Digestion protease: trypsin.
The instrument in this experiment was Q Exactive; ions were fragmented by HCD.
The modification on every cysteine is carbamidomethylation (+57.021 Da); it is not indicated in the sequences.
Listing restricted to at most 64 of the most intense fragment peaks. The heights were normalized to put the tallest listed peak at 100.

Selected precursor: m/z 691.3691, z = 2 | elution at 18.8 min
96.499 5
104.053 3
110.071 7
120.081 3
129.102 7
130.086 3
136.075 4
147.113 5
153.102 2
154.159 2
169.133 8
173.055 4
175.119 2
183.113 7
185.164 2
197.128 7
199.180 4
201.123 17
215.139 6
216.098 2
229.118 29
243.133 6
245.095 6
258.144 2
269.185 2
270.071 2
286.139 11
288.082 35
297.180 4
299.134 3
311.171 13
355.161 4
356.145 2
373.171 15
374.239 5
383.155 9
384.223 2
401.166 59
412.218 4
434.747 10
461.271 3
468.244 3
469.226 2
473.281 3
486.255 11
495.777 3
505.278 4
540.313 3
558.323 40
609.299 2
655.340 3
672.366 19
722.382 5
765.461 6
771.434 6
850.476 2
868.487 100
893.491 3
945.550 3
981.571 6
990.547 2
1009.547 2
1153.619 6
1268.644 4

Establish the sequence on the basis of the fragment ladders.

The precursor m/z of 691.3691 at charge 2+ translates to a neutral mass of 1380.724 Da.

y ions, from the C-terminus, starting at water plus a proton (19.018):
y1 147.113: +128.095 = K
y ion 374.239: +227.126 = a gap consistent with A + R, or L/I + N, or Q + V
y ion 461.271: +87.032 = S
y ion 558.323: +97.052 = P
y ion 672.366: +114.043 = N
y ion 771.434: +99.068 = V
y ion 868.487: +97.053 = P
y ion 981.571: +113.084 = L/I
y ion 1153.619: +172.048 = a gap consistent with D + G
y ion 1268.644: +115.025 = D
The gap from the last y ion to the whole peptide (MH+) is 113.09, which corresponds to L/I

b series, N-terminal end first, starting from the mass of a proton (1.007):
b2 229.118: +228.111 = a gap consistent with D + L/I, or E + V, or M + P
b3 286.139: +57.021 = G
b4 401.166: +115.027 = D

These steps get as far as LDGDLPVNPS[227.126 Da]K, leaving the gaps open. Any L could be I.

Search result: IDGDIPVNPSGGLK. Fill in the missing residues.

- GGL: calculated 227.127, observed 227.126
Peptide mass: 1380.725 Da (calculated).

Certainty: very strong, 99%
Explained peaks: 147.113 is y1; 374.239 is y4; 461.271 is y5; 558.323 is y6; 672.366 is y7; 771.434 is y8; 868.487 is y9; 434.747 is y9++; 981.571 is y10; 1153.619 is y12; 1268.644 is y13; 229.118 is b2; 286.139 is b3; 401.166 is b4; 129.102 is y1-H2O; 130.086 is y1-NH3; 540.313 is y6-H2O; 655.340 is y7-NH3; 850.476 is y9-H2O; 383.155 is b4-H2O; 201.123 is a2; 258.144 is a3; 373.171 is a4; 169.133 is internal-PV-CO; 173.055 is internal-DG; 197.128 is internal-PV; 288.082 is internal-DGD; 299.134 is internal-NPS; 311.171 is internal-PVN; 412.218 is internal-PSGGL